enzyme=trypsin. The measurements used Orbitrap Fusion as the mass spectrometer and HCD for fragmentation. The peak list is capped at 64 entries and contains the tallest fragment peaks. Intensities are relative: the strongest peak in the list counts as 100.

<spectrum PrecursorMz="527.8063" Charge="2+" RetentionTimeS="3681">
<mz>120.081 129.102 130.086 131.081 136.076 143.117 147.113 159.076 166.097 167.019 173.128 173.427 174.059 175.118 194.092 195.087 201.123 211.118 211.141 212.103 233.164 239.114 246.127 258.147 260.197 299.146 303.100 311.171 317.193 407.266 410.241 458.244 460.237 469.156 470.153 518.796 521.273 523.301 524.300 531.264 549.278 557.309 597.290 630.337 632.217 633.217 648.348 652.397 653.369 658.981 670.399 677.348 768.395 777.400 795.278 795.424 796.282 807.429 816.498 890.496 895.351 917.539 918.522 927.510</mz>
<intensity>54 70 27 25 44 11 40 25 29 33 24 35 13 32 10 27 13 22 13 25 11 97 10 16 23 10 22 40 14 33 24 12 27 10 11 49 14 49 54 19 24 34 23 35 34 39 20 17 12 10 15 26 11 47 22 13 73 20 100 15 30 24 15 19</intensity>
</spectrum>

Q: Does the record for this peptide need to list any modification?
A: No.

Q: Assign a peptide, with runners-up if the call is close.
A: HTPNVVFIK
ID confidence: 0.99

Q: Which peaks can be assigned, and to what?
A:
- 120.081: imm. F
- 129.102: y1-H2O
- 130.086: y1-NH3
- 147.113: y1
- 211.118: a2
- 239.114: b2
- 260.197: y2
- 311.171: PNV internal
- 407.266: y3
- 410.241: PNVV internal
- 518.796: p-H2O++
- 531.264: b5-H2O
- 549.278: b5
- 557.309: PNVVF internal
- 630.337: b6-H2O
- 648.348: b6
- 777.400: b7-H2O
- 816.498: y7
- 890.496: b8-H2O
- 917.539: y8

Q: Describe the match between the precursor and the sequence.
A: Calculated m/z: 527.8058; error: +0.9 ppm.

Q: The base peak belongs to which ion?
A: Peak at m/z 816.498, assigned y7: the last 7 residues (PNVVFIK), charge 1+.